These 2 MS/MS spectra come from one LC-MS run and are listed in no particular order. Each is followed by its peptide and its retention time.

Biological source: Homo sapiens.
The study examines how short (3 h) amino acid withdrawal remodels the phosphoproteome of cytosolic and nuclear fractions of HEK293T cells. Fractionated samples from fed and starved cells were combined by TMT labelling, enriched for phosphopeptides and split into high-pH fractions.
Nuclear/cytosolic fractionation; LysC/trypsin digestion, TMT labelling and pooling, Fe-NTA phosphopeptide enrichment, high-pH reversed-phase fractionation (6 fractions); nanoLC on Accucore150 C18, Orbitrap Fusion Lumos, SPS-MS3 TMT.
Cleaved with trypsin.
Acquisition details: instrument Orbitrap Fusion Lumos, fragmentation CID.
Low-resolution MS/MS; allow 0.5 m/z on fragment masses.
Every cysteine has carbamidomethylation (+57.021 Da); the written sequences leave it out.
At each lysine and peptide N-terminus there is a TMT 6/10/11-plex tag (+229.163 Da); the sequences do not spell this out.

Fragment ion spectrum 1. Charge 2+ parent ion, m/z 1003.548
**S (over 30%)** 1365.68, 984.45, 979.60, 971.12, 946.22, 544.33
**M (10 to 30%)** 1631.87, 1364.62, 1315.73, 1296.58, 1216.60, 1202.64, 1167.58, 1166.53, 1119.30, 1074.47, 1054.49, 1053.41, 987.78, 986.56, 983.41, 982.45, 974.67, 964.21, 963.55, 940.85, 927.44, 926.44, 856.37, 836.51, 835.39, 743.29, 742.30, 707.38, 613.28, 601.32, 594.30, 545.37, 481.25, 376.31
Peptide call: NHLLQFALES[Phospho]PAK 0.99
Assignments: 376.31: y1, 481.25: b2, 544.33: y3, 545.37: y3 13C, 594.30: b3, 601.32: y9-H3PO4++, 613.28: y4-H3PO4, 707.38: b4, 742.30: y5-H3PO4, 835.39: b5, 926.44: y7-H3PO4, 982.45: b6, 1053.41: b7, 1166.53: b8, 1364.62: b10-H3PO4
Eluted at 95.1 min

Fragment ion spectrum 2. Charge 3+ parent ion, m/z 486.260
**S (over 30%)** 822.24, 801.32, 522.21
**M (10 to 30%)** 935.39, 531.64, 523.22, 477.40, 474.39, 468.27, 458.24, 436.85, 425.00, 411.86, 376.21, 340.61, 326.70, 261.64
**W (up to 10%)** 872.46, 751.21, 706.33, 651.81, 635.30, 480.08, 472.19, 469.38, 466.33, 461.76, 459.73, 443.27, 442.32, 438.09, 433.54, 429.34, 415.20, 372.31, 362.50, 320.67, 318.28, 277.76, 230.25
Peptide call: S[Phospho]WPAAIPHLR 0.99
Assignments: 261.64: y4++, 318.28: y5++, 340.61: b3++, 362.50: b5-H3PO4++, 376.21: b4++, 411.86: b5++, 468.27: b6++, 522.21: y4, 523.22: y4 13C, 635.30: y5, 706.33: y6, 751.21: b4, 822.24: b5, 935.39: b6
Eluted at 90.5 min